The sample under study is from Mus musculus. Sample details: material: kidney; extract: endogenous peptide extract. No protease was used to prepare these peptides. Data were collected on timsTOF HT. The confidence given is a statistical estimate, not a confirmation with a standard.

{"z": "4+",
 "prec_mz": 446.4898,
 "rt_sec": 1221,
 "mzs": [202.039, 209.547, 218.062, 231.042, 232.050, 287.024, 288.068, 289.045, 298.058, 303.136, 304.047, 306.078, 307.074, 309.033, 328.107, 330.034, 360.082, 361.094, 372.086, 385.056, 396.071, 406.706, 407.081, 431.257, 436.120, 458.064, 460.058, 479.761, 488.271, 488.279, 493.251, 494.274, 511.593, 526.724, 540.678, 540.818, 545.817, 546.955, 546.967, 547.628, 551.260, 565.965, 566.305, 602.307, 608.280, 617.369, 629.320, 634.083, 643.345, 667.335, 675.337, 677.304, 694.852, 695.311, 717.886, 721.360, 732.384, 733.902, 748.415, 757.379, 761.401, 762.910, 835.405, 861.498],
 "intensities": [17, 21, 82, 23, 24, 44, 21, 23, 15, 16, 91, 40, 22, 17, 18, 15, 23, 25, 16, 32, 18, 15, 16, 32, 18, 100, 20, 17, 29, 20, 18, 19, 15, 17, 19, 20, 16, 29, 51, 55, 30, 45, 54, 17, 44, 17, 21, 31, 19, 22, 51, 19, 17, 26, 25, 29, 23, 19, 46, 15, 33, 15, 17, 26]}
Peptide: SGYRGSSLNIMRNLSK (near certain)
PTMs: none; Monoisotopic mass: 1781.9207 Da; Explained intensity: 23%; Backbone bonds with an ion: 8 of 15; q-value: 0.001; Species: Mus musculus; Measured neutral mass: 1781.930 Da; Stretches of unproven order: Y3-S6, R12-K16
Identified fragments:
431.257 y7^2
479.761 y8-NH3^2
488.271 y8^2
546.967 y14^3
565.965 y15^3
566.305 y15^3 M+1
608.280 b6
617.369 y5
677.304 b7-H2O
695.311 b7
748.415 y6
861.498 y7